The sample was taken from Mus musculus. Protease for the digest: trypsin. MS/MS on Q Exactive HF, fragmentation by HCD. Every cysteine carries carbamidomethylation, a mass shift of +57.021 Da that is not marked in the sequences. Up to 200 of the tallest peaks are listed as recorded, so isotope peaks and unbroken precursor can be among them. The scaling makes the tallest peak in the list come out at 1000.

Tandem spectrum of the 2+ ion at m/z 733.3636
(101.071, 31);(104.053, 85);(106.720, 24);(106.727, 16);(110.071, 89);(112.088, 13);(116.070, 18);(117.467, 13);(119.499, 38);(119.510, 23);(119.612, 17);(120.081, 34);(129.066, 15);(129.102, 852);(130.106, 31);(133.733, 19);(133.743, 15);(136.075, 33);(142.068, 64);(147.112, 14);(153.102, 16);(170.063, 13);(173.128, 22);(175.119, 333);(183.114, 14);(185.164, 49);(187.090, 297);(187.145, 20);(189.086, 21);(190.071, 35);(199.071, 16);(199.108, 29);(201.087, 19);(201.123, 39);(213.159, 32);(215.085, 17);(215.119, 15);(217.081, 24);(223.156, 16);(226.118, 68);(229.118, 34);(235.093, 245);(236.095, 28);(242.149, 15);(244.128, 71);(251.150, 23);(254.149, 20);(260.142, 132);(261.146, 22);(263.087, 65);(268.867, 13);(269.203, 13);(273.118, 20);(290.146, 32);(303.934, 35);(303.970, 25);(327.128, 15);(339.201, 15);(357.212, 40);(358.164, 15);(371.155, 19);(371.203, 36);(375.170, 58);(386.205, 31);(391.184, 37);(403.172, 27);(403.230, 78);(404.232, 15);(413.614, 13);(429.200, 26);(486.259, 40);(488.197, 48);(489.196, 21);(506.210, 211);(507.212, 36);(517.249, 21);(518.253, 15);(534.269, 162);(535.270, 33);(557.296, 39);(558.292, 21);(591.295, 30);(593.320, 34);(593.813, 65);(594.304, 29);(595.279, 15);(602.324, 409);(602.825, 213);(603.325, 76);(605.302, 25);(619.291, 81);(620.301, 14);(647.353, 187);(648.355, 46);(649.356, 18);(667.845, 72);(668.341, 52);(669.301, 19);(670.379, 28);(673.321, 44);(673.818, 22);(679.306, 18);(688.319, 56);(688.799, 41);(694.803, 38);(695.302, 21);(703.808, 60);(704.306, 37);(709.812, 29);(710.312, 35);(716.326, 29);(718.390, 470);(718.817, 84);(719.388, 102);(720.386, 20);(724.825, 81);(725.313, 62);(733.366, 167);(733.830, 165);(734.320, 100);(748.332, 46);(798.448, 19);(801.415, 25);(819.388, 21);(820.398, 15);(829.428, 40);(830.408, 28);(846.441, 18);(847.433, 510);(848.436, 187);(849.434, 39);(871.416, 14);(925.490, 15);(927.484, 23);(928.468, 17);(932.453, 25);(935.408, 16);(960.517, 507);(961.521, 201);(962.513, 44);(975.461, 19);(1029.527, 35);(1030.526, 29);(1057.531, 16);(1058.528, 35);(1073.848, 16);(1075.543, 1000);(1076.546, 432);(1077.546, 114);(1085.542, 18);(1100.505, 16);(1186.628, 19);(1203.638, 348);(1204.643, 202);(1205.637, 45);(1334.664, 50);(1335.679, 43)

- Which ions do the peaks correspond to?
  y(1) +R: 175.119
y(2) +D: 290.146
y(3) +L: 403.230
y(4) +M: 534.269
y(5) +L: 647.353
y(6) +A: 718.390
y(7) +E: 847.433
y(8) +L: 960.517
y(9) +D: 1075.543
y(10) +K: 1203.638
y(10)²⁺: 602.324
y(11)²⁺ +M: 667.845
b(2) +MM: 263.087
b(3) +K: 391.184
b(4) +D: 506.210
b(5) +L: 619.291
b(6) +E: 748.332
b(8) +AL: 932.453
y(2)-NH3: 273.118
y(3)-NH3: 386.205
y(7)-H2O: 829.428
y(7)-NH3: 830.408
y(9)-H2O: 1057.531
y(10)-H2O²⁺: 593.320
y(10)-NH3²⁺: 593.813
b(4)-H2O: 488.197
a(2): 235.093
a(5): 591.295
parent²⁺: 733.366
EA internal: 201.087
DL-CO internal: 201.123
DL internal: 229.118
KD internal: 244.128
MK internal: 260.142
KDL internal: 357.212
MKD internal: 375.170
DLEA internal: 429.200
KDLE internal: 486.259
imm. M: 104.053
imm. R-NH3: 112.088
a(2) isotope: 236.095
MK internal isotope: 261.146
y(3) isotope: 404.232
b(4)-H2O isotope: 489.196
b(4) isotope: 507.212
y(4) isotope: 535.270
y(10)²⁺ isotope: 602.825
y(10)²⁺ 2nd isotope: 603.325
y(5) isotope: 648.355
y(5) 2nd isotope: 649.356
y(11)²⁺ isotope: 668.341
y(6) isotope: 719.388
y(6) 2nd isotope: 720.386
y(7) isotope: 848.436
y(7) 2nd isotope: 849.434
y(8) isotope: 961.521
y(9) isotope: 1076.546
y(9) 2nd isotope: 1077.546
y(10) isotope: 1204.643
y(10) 2nd isotope: 1205.637

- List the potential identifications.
  MMKDLEALMLDR
How sure: secure